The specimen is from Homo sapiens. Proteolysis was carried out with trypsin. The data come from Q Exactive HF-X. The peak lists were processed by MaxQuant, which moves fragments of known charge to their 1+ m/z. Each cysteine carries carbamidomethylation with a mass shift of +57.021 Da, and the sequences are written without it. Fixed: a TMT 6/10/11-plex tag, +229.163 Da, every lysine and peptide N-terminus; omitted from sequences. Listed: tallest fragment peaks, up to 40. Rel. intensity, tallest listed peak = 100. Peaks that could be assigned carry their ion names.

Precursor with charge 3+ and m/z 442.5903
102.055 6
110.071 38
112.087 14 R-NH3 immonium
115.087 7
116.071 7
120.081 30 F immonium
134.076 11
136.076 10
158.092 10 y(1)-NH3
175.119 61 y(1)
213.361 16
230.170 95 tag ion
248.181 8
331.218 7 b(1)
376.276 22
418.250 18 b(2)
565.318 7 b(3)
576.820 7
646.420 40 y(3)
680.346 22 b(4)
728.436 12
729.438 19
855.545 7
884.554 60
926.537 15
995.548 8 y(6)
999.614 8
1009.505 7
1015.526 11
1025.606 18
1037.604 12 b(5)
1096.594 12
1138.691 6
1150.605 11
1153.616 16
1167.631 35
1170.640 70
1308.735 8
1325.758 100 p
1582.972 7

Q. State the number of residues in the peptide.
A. Residues: 7.

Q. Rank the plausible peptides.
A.
- TSFDKNR [very strong]